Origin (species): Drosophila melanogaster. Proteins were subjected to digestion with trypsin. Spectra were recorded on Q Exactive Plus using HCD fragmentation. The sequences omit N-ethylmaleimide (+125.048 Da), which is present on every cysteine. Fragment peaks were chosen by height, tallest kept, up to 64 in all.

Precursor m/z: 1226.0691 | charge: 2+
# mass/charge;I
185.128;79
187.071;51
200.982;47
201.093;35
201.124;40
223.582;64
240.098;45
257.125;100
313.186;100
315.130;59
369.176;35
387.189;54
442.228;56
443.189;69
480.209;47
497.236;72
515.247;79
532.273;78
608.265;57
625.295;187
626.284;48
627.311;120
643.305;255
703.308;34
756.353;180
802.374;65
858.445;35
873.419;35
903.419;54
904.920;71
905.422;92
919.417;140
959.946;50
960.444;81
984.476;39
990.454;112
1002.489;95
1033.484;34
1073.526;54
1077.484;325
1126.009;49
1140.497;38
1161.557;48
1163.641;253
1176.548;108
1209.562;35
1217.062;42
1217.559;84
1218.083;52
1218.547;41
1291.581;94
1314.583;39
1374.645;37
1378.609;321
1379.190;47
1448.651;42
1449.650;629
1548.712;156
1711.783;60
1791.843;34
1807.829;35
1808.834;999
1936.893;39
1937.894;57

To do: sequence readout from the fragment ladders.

The 2+ precursor ion, m/z 1226.0691, has neutral mass 2450.124 Da.

Take water plus a proton (19.018) as the start and read the y series from the C-terminus:
y1 185.128: +166.110 = R(+10.01)
y2 313.186: +128.058 = Q
y3 442.228: +129.042 = E
y5 627.311: +185.083 = possibly A + N, or G + Q
y6 756.353: +129.042 = E
y7 919.417: +163.064 = Y
y8 990.454: +71.037 = A
y9 1077.484: +87.030 = S
y10 1176.548: +99.064 = V
y11 1291.581: +115.033 = D
y12 1378.609: +87.028 = S
y13 1449.650: +71.041 = A
y14 1548.712: +99.062 = V
y15 1711.783: +163.071 = Y
y16 1808.834: +97.051 = P
y17 1936.893: +128.059 = Q
Last y ion to whole peptide (MH+): 514.24 = residues left unassigned

Stepping through the b ions from the N-terminus, beginning from a proton (1.007):
b2 201.124: +200.117 = possibly L/I + S, or T + V
b(n) 387.189: +186.065 = possibly W, or A + D, or E + G
b(n) 515.247: +128.058 = Q
b(n) 643.305: +128.058 = Q
b(n) 903.419: +260.114 = possibly L/I + M(+15.99), or P + Y
b(n) 1002.489: +99.070 = V
b(n) 1073.526: +71.037 = A
b(n) 1374.645: +301.119 = possibly D + W

What the steps support is <200.117><186.065>QQPYVASDVSAYE<185.083>EQR[+10.0083]; they leave the rest open.

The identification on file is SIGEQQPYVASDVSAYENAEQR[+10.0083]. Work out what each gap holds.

200.117 Da is SI, whose residues add up to 200.116.
186.065 Da is GE, whose residues add up to 186.064.
185.083 Da is NA, whose residues add up to 185.080.
Whole peptide: calculated 2450.123 Da, measured 2450.124.

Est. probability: 0.99
Ion assignments: 185.128 y1 +R[+10.0083], 313.186 y2 +Q, 442.228 y3 +E, 627.311 y5 +NA, 756.353 y6 +E, 919.417 y7 +Y, 990.454 y8 +A, 1077.484 y9 +S, 1176.548 y10 +V, 1291.581 y11 +D, 1378.609 y12 +S, 1449.650 y13 +A, 1548.712 y14 +V, 1711.783 y15 +Y, 1808.834 y16 +P, 904.920 y16(2+), 1936.893 y17 +Q, 1126.009 y20(2+) +GEQ, 201.124 b2 +SI, 387.189 b4 +GE, 515.247 b5 +Q, 643.305 b6 +Q, 903.419 b8 +PY, 1002.489 b9 +V, 1073.526 b10 +A, 1374.645 b13 +SDV, 959.946 y17-H2O(2+), 960.444 y17-NH3(2+), 369.176 b4-H2O, 497.236 b5-H2O, 625.295 b6-H2O, 626.284 b6-NH3, 984.476 b9-H2O, 1217.062 p-H2O(2+), 1217.559 p-NH3(2+), 187.071 internal GE, 257.125 internal QQ, 315.130 internal GEQ, 443.189 internal GEQQ, 905.422 y16(2+) 13C, 1937.894 y17 13C